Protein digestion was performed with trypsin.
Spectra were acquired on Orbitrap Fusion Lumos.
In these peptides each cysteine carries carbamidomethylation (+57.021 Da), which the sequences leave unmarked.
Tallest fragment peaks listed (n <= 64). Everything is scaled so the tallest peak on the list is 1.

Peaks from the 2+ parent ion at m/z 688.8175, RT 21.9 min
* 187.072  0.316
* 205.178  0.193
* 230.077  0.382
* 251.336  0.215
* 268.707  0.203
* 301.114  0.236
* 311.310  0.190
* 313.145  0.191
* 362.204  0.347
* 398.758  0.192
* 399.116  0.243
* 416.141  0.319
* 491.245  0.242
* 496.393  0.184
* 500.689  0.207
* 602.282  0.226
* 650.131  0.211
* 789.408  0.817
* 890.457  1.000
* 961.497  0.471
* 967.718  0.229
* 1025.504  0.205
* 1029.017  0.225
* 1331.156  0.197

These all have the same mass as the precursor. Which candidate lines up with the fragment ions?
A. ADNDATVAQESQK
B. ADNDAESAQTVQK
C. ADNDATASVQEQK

Answer: A, ADNDATVAQESQK.

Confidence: 0.99
Assigned peaks:
mz,ion
362.20,y3
491.25,y4
789.41,y7
890.46,y8
961.50,y9
187.07,b2
301.11,b3
416.14,b4
602.28,y5-NH3
399.12,b4-NH3
230.08,int. DN